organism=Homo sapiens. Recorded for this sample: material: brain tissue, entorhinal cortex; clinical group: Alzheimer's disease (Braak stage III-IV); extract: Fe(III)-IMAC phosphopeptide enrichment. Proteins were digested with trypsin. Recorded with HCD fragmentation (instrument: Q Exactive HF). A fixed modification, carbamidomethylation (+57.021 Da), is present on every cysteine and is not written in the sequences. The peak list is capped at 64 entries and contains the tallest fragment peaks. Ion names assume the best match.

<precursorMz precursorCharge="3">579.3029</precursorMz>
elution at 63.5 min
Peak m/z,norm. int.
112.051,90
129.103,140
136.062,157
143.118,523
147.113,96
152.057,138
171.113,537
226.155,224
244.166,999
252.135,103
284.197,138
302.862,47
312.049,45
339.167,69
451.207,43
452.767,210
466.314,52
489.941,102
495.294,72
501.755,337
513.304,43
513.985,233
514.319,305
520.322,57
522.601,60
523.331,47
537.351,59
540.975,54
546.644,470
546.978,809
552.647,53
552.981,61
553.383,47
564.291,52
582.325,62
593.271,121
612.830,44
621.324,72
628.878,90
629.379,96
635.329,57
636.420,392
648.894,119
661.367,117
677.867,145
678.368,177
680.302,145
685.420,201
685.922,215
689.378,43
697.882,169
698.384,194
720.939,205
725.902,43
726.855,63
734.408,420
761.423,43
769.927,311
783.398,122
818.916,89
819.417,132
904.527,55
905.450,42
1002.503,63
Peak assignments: 129.103 [y1-H2O], 143.118 [a2], 147.113 [y1], 171.113 [b2], 226.155 [y2-H2O], 244.166 [y2], 284.197 [b3], 451.207 [int IRT[+79.9663]], 452.767 [y9-H3PO4^2], 495.294 [y5-H3PO4], 501.755 [y9^2], 522.601 [y13^3], 523.331 [b10-H3PO4^2], 546.644 [precursor-H3PO4^3], 546.978 [precursor-H3PO4^3 isotope], 553.383 [b5], 564.291 [int IIRT[+79.9663]], 582.325 [y6-H3PO4], 593.271 [y5], 621.324 [y11-H3PO4^2], 636.420 [b6-H3PO4], 677.867 [y12-H3PO4^2], 678.368 [y12-H3PO4^2 isotope], 680.302 [y6], 697.882 [b13-H3PO4^2], 698.384 [b13-H3PO4^2 isotope], 726.855 [y12^2], 769.927 [y14-H3PO4^2], 783.398 [y13^2], 818.916 [y14^2], 819.417 [y14^2 isotope], 904.527 [y9-H3PO4], 905.450 [y8], 1002.503 [y9]
Shortlist:
* VAIIRT[+79.9663]PPKSPAT[+79.9663]PK, probability 95%
Modifications: phosphorylation on T6 and phosphorylation on T13
Formula: C72H128N20O25P2
Calculated mass: 1734.8835 Da
Matched intensity: 68%
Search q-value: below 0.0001
Source protein: Microtubule-associated protein 2 (MAP2, P11137)
Location: 1644-1658
Species: Homo sapiens
Precursor neutral mass: 1734.887 Da
Order not fixed by the main ion series: I4-R5, P8-K9, P11-T13